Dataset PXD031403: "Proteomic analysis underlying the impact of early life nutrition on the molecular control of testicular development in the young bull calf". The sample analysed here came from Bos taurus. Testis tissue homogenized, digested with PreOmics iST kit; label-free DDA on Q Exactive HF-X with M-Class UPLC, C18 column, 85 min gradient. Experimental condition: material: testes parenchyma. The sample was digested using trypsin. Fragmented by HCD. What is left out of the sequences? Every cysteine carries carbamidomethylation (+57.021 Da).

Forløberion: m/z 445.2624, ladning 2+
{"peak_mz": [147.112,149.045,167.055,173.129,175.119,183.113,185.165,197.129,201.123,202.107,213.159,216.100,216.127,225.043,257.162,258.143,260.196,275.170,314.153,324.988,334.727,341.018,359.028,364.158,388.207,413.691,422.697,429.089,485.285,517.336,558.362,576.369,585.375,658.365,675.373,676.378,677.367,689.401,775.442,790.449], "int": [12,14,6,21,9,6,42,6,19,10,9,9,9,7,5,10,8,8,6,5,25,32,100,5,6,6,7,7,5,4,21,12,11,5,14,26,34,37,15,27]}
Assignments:
ion	m/z
y1	147.112
a2	173.129
b2-18	183.113
b2	201.123
y2-18	257.162
y2-17	258.143
y2	275.170
b3-18	314.153
y5	558.362
y6	689.401
y7	790.449
Proposed sequence: VTMLGIQK 0.99
Mods: none
Error: -0.0 ppm
Intensity explained: 28%
Bond coverage: 5 of 7
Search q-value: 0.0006
Taxon: Bos taurus
Measured neutral mass: 888.510 Da
Order not shown by the fragments: L4-I6